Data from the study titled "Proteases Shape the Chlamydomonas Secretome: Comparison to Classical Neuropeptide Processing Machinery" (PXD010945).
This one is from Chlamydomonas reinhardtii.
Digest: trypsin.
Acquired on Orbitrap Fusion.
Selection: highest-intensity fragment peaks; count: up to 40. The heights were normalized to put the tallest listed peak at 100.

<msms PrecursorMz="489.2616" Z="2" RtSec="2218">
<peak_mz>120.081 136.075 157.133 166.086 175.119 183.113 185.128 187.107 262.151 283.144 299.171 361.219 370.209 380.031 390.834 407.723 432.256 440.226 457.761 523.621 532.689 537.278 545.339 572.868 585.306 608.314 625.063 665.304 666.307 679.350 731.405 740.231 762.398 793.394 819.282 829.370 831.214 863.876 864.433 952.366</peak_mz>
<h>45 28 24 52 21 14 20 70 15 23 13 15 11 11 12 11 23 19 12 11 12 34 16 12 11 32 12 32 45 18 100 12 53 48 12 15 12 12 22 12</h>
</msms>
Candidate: LANAAFQSR
Estimated probability: 0.99
Runners-up: none found
Chemical formula: C42H68N14O13
Precursor mass error: -0.4 ppm
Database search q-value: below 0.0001
Source protein: UBA domain-containing protein (CHLRE_01g030550v5, A0A2K3E6Q3)
Position in protein: 397-405
Species: Chlamydomonas reinhardtii
Observed mass: 976.509 Da
Marked peaks:
m/z 120.08: F immonium
m/z 157.13: a2
m/z 175.12: y1
m/z 185.13: b2
m/z 262.15: y2
m/z 299.17: b3
m/z 370.21: b4
m/z 537.28: y4
m/z 608.31: y5
m/z 679.35: y6
m/z 793.39: y7
m/z 864.43: y8